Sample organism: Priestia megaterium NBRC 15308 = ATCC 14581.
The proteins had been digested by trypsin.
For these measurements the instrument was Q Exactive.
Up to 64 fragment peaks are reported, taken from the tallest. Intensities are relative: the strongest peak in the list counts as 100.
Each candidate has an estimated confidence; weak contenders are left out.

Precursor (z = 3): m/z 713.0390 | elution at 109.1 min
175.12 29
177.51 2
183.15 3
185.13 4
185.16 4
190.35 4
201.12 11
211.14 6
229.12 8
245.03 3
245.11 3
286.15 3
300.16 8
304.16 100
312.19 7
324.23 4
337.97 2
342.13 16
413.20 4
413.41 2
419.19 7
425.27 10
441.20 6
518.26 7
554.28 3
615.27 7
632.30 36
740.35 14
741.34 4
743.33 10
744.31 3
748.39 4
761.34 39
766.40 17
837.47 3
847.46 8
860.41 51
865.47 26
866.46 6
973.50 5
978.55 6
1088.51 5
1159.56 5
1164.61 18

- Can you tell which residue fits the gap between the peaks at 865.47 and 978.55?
  The separation is 113.08, consistent with leucine or isoleucine (L/I) at residue mass 113.08.

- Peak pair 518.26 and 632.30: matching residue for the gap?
  The spacing of 114.04 matches asparagine (N), whose residue mass is 114.04.

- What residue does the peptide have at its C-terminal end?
  Arginine (R)

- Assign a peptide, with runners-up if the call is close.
  TPLLPEDVLADIVENVDER
P(correct): 0.99

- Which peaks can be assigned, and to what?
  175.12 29 y1
177.51 2 ?
183.15 3 PL-CO internal
185.13 4 LA internal
185.16 4 ?
190.35 4 ?
201.12 11 DI-CO internal
211.14 6 PL internal
229.12 8 DI internal
245.03 3 ?
245.11 3 ?
286.15 3 y2-H2O
300.16 8 LAD internal
304.16 100 y2
312.19 7 b3
324.23 4 PLL internal
337.97 2 ?
342.13 16 PED internal
413.20 4 ?
413.41 2 ?
419.19 7 y3
425.27 10 b4
441.20 6 PEDV internal
518.26 7 y4
554.28 3 PEDVL internal
615.27 7 y5-NH3
632.30 36 y5
740.35 14 ?
741.34 4 ?
743.33 10 y6-H2O
744.31 3 y6-NH3
748.39 4 b7-H2O
761.34 39 y6
766.40 17 b7
837.47 3 a8
847.46 8 b8-H2O
860.41 51 y7
865.47 26 b8
866.46 6 ?
973.50 5 y8
978.55 6 b9
1088.51 5 y9
1159.56 5 y10
1164.61 18 b11

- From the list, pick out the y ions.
  y1, y2, y3, y4, y5, y6, y7, y8, y9 and y10.

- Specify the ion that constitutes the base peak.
  mz=304.16; ion=y2; description=the last 2 residues (ER), charge 1+

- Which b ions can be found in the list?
  b3, b4, b7, b8, b9 and b11.

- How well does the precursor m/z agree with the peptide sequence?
  The calculated value is m/z 713.0390, and the resulting error is +0.1 ppm.